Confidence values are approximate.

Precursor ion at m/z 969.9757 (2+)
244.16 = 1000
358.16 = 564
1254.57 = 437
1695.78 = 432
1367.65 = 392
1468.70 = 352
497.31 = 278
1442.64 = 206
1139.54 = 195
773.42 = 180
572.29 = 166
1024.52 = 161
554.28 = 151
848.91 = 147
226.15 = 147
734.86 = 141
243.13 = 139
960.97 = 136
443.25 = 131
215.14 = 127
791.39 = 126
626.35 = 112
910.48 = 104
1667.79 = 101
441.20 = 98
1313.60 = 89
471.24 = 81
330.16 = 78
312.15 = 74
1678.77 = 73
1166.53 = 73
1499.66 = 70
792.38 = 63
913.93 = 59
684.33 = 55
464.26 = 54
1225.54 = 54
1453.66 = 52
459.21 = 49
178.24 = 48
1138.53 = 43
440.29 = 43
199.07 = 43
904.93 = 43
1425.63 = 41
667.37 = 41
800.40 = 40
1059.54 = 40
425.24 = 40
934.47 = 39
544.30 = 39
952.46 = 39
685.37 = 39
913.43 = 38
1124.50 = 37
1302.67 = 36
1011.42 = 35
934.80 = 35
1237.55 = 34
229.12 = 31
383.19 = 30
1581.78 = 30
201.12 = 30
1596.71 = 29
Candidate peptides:
1. LEN[Deamidated]LTLDDNHFEGPVPK, 99%
PTMs: deamidation on N3
Chemical formula: C86H131N21O30
Mass error: -0.1 ppm
Bonds covered: 15 of 16
Measured neutral mass: 1937.937 Da
Stretches of unproven order: P16-K17
Matched peaks:
internal N[Deamidated]L-CO 201.12
a(2) 215.14
y(2)-H2O 226.15
internal N[Deamidated]L 229.12
b(2) 243.13
y(2) 244.16
a(3) 330.16
b(3) 358.16
internal EGPV 383.19
y(4) 440.29
a(4) 443.25
internal EN[Deamidated]LT 459.21
b(4) 471.24
y(5) 497.31
a(5) 544.30
b(5)-H2O 554.28
b(5) 572.29
y(6) 626.35
b(6)-H2O 667.37
y(12)^2 684.33
b(6) 685.37
y(13)^2 734.86
y(7) 773.42
y(14)^2 791.39
b(7) 800.40
y(15)^2 848.91
y(8) 910.48
y(16)^2 913.43
y(16)^2+i 913.93
parent-H2O^2 960.97
y(9) 1024.52
a(10) 1138.53
y(10) 1139.54
b(10) 1166.53
y(11)-NH3 1237.55
y(11) 1254.57
b(11) 1313.60
y(12) 1367.65
b(12) 1442.64
y(13) 1468.70
b(13) 1499.66
y(14) 1581.78
b(14) 1596.71
a(15) 1667.79
b(15)-NH3 1678.77
b(15) 1695.78

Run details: Biological source: Arabidopsis thaliana. Sample details: material: seedlings, MIK2-HA gel band; genotype: 35S::MIK2-HA overexpression; time: 2 weeks; medium: 1/2 MS plates; extract: anti-HA immunoprecipitation, in-gel trypsin digest. Proteins were subjected to digestion with trypsin. Acquired on Orbitrap Fusion Lumos with HCD.